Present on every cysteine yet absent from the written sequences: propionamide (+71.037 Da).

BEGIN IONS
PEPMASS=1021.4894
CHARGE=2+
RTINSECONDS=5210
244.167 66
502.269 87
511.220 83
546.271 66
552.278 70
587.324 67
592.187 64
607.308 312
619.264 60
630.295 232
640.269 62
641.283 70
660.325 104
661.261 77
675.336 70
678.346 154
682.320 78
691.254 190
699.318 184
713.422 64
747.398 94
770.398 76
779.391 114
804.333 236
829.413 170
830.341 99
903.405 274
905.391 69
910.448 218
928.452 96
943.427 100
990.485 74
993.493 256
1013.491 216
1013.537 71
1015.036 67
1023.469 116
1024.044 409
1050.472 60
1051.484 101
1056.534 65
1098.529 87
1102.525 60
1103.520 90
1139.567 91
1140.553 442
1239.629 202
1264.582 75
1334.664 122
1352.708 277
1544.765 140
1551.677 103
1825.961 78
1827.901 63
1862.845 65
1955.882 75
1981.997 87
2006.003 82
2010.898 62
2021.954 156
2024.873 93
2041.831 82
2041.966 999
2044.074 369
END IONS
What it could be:
1. GADCCVLVFDVTAPNTFK, probability 90%
Formula: C90H140N22O28S2; Calculated mass: 2040.9649 Da; Matched intensity: 23%; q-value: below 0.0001; Source protein: Ras-related protein Rab-7a (RAB7A, P51149); Measured neutral mass: 2040.964 Da; Order taken from the database: G1-C5, D10-V11, T12-K18
Marked peaks: 592.187 = b5, 660.325 = y6-NH3, 691.254 = b6, 804.333 = b7, 903.405 = b8, 1050.472 = b9, 1139.567 = y10, 1264.582 = b11, 2041.966 = p

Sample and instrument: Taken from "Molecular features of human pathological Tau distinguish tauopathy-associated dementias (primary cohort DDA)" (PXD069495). The sample was taken from Homo sapiens. Sample details: material: cerebral cortex; clinical group: Alzheimer disease; extract: sarkosyl-insoluble fraction. Enzymatic digestion was performed using trypsin. Instrument = timsTOF Pro.